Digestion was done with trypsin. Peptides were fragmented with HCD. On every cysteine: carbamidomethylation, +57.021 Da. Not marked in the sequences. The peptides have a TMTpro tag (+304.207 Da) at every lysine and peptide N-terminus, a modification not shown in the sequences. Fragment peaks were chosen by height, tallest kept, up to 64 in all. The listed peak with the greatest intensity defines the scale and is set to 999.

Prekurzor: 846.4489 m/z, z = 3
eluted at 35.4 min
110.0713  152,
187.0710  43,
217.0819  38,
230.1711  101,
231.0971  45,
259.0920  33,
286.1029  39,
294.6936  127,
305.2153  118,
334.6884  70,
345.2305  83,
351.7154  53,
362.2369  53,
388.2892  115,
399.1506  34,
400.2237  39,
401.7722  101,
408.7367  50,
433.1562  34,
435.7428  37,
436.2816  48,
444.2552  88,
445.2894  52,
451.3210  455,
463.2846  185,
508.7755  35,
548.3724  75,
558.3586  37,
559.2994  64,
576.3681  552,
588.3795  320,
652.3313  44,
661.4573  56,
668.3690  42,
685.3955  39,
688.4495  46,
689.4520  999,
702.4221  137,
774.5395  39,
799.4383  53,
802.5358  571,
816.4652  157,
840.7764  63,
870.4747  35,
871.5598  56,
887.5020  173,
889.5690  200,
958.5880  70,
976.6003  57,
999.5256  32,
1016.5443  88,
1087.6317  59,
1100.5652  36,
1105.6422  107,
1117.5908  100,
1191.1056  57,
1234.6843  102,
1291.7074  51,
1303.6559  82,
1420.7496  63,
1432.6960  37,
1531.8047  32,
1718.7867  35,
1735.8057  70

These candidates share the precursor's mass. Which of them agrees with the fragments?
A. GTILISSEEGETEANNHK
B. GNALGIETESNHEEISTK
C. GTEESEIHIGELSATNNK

Select A (GTILISSEEGETEANNHK).

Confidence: 0.99
Annotated peaks: [(451.3210, "y1+"), (588.3795, "y2+"), (294.6936, "y2++"), (702.4221, "y3+"), (351.7154, "y3++"), (816.4652, "y4+"), (408.7367, "y4++"), (887.5020, "y5+"), (444.2552, "y5++"), (1016.5443, "y6+"), (508.7755, "y6++"), (1117.5908, "y7+"), (559.2994, "y7++"), (1303.6559, "y9+"), (652.3313, "y9++"), (1432.6960, "y10+"), (1735.8057, "y13+"), (362.2369, "b1+"), (463.2846, "b2+"), (576.3681, "b3+"), (689.4520, "b4+"), (802.5358, "b5+"), (889.5690, "b6+"), (976.6003, "b7+"), (1105.6422, "b8+"), (1234.6843, "b9+"), (1291.7074, "b10+"), (1420.7496, "b11+"), (685.3955, "y3-NH3+"), (799.4383, "y4-NH3+"), (400.2237, "y4-NH3++"), (870.4747, "y5-NH3+"), (435.7428, "y5-NH3++"), (999.5256, "y6-NH3+"), (1100.5652, "y7-NH3+"), (1718.7867, "y13-NH3+"), (558.3586, "b3-H2O+"), (871.5598, "b6-H2O+"), (958.5880, "b7-H2O+"), (1087.6317, "b8-H2O+"), (548.3724, "a3+"), (661.4573, "a4+"), (774.5395, "a5+"), (840.7764, "p-NH3+++"), (187.0710, "int EG"), (217.0819, "int SE"), (231.0971, "int ET"), (259.0920, "int EE"), (433.1562, "int SSEE"), (110.0713, "H immonium"), (305.2153, "whole tag")]